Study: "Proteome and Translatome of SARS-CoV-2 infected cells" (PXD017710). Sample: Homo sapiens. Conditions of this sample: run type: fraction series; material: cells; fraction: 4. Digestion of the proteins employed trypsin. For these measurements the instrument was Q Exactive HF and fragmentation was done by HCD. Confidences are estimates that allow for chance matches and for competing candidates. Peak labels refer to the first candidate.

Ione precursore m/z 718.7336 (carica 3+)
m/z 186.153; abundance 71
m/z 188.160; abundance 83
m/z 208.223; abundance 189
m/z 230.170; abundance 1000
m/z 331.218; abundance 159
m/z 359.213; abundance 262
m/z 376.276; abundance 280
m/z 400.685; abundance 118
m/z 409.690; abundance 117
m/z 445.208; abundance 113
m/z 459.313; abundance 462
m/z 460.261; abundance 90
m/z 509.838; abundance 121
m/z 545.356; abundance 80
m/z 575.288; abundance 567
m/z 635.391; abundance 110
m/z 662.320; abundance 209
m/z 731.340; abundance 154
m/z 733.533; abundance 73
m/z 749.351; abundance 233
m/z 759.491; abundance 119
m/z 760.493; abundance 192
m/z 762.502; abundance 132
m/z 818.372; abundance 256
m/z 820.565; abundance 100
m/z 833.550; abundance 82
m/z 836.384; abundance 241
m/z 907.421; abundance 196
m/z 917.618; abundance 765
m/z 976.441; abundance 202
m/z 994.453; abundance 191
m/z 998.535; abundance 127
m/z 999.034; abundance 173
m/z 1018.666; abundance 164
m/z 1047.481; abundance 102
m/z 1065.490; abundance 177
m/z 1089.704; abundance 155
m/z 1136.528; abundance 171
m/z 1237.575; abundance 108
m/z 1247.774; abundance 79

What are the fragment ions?
376.28 y(1), 733.53 y(2), 820.57 y(3), 917.62 y(4), 459.31 y(4) 2+, 1018.67 y(5), 509.84 y(5) 2+, 1089.70 y(6), 545.36 y(6) 2+, 1247.77 y(8), 359.21 b(1), 460.26 b(2), 575.29 b(3), 662.32 b(4), 749.35 b(5), 836.38 b(6), 907.42 b(7), 994.45 b(8), 1065.49 b(9), 1136.53 b(10), 1237.58 b(11), 731.34 b(5)-H2O, 818.37 b(6)-H2O, 976.44 b(8)-H2O, 1047.48 b(9)-H2O, 331.22 a(1), 230.17 tag ion

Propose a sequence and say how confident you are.
  [+229.1629]-ETDSSSASAATPSK[+229.1629]K[+229.1629] (99%)

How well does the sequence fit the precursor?
A theoretical m/z of 718.7334 puts the error at +0.3 ppm.

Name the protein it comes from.
Ubiquitin carboxyl-terminal hydrolase 14 (USP14, P54578), residues 225 to 239.

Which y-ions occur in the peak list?
y1, y2, y3, y4, y5, y6 and y8.

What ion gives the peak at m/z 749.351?
m/z 749.351 represents b(5), namely the first 5 residues (ETDSS), charge 1+.